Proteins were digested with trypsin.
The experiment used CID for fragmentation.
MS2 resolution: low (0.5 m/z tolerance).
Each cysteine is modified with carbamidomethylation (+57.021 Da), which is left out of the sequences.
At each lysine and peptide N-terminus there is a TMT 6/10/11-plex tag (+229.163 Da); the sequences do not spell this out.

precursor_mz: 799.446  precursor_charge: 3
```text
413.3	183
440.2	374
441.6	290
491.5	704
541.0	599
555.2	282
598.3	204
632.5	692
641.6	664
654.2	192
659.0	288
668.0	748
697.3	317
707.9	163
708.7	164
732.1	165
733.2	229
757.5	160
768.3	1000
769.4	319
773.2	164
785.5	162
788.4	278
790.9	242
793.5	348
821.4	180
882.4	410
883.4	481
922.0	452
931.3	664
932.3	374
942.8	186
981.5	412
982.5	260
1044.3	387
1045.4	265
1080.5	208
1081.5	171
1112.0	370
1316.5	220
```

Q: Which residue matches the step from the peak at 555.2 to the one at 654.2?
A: That is a gap of 99.0, so it matches valine (V) (residue mass 99.1).

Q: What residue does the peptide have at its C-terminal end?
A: Arginine, written R.

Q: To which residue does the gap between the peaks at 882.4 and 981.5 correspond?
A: The gap is 99.1, which matches valine (V), residue mass 99.1.

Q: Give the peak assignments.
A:
- y4, 440.2
- y5 +D, 555.2
- y6 +V, 654.2
- y8 +YN, 931.3
- y9 +L, 1044.3
- y12 +NSA, 1316.5
- y12 2+, 659.0
- y13 2+ +V, 708.7
- b4, 598.3
- b5 +V, 697.3
- b7 2+ +AG, 413.3
- b8 +G, 882.4
- b8 2+, 441.6
- b9 +V, 981.5
- b10 +V, 1080.5
- b12 2+ +NS, 641.6
- b14 2+ +AL, 733.2
- b17 2+ +YNV, 922.0
- b21 2+, 1112.0
- b12-H2O 2+, 632.5
- b13-H2O 2+, 668.0
- y7 or b6, 768.3
- p-H2O 3+, 793.5
- y8 13C, 932.3
- b9 13C, 982.5
- y9 13C, 1045.4
- b10 13C, 1081.5

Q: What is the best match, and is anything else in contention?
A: LALAVAGGVVNSALYNVDAGHR (confidence 0.99)

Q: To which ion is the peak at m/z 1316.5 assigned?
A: At m/z 1316.5 the ion is y12, which denotes the last 12 residues (NSALYNVDAGHR), charge 1+.